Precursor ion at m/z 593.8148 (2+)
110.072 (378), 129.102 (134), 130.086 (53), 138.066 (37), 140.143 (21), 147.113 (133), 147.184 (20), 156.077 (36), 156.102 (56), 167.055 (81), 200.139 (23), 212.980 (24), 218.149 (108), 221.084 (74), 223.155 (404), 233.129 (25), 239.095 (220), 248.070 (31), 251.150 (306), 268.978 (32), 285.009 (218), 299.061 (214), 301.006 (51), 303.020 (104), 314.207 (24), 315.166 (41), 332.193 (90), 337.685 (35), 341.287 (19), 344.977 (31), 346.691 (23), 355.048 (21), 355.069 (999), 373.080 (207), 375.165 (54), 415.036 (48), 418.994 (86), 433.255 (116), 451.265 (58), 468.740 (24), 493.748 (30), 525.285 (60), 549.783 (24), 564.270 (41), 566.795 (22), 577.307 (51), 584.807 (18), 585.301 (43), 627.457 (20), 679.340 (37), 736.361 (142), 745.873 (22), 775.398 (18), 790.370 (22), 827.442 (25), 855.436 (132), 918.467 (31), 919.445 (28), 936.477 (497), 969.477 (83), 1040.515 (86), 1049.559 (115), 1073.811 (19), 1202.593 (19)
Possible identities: {"HIK(+72.02)GSPYNAK": "highly likely"}
Monoisotopic mass: 1185.6142 Da; Share of listed intensity explained: 54%; Bonds covered: 8 of 9; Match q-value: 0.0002; Order not fixed by the main ion series: S5-P6
Labelled peaks:
110.07 immonium H
129.10 y1-H2O+
130.09 y1-NH3+
147.11 y1+
200.14 y2-H2O+
218.15 y2+
223.16 a2+
251.15 b2+
314.21 int IK(+72.02)
315.17 y3-NH3+
332.19 y3+
337.69 b6-H2O++
346.69 b6++
375.17 int PYN
433.26 b3-H2O+
451.27 b3+
468.74 y8++
525.29 y9++
577.31 b5-H2O+
584.81 prec-H2O++
585.30 prec-NH3++
679.34 y6+
736.36 y7+
827.44 a7+
855.44 b7+
918.47 y8-H2O+
919.45 y8-NH3+
936.48 y8+
969.48 b8+
1040.52 b9+
1049.56 y9+

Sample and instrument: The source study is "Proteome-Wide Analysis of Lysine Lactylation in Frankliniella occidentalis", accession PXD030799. Sample organism: Frankliniella sp. BIOUG14947-G11. Sample details: material: whole insect; extract: anti-lactyllysine immunoaffinity enrichment. Proteins were cut into peptides with trypsin. Data were collected with HCD fragmentation on Q Exactive HF.